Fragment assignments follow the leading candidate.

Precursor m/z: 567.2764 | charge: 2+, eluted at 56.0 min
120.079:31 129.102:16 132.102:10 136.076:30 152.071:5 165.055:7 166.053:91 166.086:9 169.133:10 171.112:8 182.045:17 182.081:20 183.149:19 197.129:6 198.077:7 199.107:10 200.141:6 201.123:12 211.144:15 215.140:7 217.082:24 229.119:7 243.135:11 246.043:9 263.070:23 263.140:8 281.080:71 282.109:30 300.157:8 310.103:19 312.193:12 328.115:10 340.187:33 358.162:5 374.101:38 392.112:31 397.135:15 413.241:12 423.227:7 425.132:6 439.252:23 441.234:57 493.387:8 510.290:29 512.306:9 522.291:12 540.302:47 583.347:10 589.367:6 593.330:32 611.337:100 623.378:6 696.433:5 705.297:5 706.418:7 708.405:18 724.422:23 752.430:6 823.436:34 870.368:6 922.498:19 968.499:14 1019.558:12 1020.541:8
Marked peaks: [(166.053, "y1 +M(ox)"), (281.080, "y2 +D"), (199.107, "b2 +TP"), (312.193, "b3 +I"), (441.234, "b4 +E"), (540.302, "b5 +V"), (611.337, "b6 +A"), (724.422, "b7 +I"), (968.499, "b9 +ED"), (217.082, "y2-CH4SO"), (263.070, "y2-H2O"), (392.112, "y3-H2O"), (423.227, "b4-H2O"), (522.291, "b5-H2O"), (593.330, "b6-H2O"), (706.418, "b7-H2O"), (171.112, "a2"), (413.241, "a4"), (512.306, "a5"), (583.347, "a6"), (696.433, "a7"), (183.149, "PI-CO internal"), (201.123, "EV-CO internal"), (211.144, "PI internal"), (215.140, "IE-CO internal"), (229.119, "EV internal"), (243.135, "IE internal"), (300.157, "EVA internal"), (340.187, "PIE internal"), (358.162, "IED internal"), (439.252, "PIEV internal"), (510.290, "PIEVA internal"), (623.378, "PIEVAI internal")]
Suggested sequence: TPIEVAIEDM(ox), probability 99%
Formula: C48H80N10O19S | Monoisotopic mass: 1132.5322 Da | Share of listed intensity explained: 64% | Cleavages seen: 8 of 9 | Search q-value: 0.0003 | Order not fixed by the main ion series: T1-P2

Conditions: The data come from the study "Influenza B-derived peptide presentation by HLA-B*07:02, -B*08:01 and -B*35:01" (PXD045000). The sample comes from Homo sapiens. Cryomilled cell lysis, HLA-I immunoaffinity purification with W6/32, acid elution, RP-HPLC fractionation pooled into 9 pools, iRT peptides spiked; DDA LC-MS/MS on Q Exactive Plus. Was there a digestion step? No, the peptides were measured without protease treatment.